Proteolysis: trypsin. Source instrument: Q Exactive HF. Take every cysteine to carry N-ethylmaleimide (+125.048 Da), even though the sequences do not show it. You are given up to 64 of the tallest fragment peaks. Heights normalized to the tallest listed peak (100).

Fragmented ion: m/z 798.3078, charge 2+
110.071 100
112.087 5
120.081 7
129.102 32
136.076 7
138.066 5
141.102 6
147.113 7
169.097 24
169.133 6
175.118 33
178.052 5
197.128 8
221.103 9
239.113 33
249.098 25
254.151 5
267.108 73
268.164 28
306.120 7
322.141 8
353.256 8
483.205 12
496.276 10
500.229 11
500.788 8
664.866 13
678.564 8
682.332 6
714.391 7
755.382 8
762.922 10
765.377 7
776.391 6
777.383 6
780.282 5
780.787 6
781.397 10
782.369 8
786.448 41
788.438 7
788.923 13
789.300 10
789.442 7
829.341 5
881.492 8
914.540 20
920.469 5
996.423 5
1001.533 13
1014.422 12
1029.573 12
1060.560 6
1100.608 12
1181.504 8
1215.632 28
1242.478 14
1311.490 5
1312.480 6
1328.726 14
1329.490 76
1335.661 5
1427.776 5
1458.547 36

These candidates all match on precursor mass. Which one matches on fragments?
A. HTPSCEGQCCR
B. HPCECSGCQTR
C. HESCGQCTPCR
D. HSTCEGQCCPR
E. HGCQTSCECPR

C, namely HESCGQCTPCR. How many b and y ions does each candidate match? 3 for A, 2 for B, 8 for C, 3 for D and 3 for E.

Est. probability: 99%
Assigned peaks: [(110.071, "Imm-H"), (1329.490, "y9"), (267.108, "b2"), (1458.547, "y10"), (239.113, "a2"), (175.118, "y1"), (249.098, "b2-H2O"), (1242.478, "y8"), (1014.422, "y7"), (483.205, "y3-NH3"), (500.229, "y3"), (789.300, "p-H2O(2+)"), (1312.480, "y9-NH3"), (1311.490, "y9-H2O"), (829.341, "y5"), (112.087, "Imm-R-NH3")]